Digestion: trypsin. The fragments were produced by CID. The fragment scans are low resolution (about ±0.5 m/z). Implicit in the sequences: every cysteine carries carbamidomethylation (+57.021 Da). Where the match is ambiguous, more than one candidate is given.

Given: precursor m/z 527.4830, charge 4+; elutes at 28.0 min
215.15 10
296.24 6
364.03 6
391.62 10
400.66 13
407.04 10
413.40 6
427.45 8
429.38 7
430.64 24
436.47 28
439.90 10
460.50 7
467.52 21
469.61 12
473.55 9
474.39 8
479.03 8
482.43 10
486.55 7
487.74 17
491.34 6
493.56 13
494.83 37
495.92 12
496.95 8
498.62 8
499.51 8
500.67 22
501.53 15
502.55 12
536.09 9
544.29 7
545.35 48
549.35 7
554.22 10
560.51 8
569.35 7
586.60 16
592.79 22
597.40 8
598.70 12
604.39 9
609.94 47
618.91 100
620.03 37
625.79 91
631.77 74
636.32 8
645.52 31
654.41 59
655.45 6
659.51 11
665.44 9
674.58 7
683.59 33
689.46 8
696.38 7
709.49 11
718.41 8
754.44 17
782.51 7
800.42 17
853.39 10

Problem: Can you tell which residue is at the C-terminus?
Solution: That is arginine (R).

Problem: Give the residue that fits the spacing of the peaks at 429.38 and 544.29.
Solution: The match is aspartate (D): gap 114.91, residue mass 115.03.

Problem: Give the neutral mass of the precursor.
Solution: Result 2105.903 Da; calc: (m/z − 1.00728) × 4.

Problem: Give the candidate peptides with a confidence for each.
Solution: {"LTVDDQQAM(ox)TGQM(ox)AGDHTR": "almost certain, 99%"}

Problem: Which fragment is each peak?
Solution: 413.40: y3, 494.83: y9(2+), 545.35: y10(2+), 618.91: y11(2+), 654.41: y12(2+), 718.41: y13(2+), 598.70: y16(3+), 631.77: y17(3+), 665.44: y18(3+), 215.15: b2, 429.38: b4, 544.29: b5, 800.42: b7, 296.24: b3-H2O, 853.39: b8-H2O

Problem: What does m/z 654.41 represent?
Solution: The peak at m/z 654.41 comes from y12(2+), that is, the last 12 residues (AMTGQMAGDHTR), charge 2+.

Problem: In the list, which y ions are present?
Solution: y3, y9, y10, y11, y12, y13, y16, y17 and y18.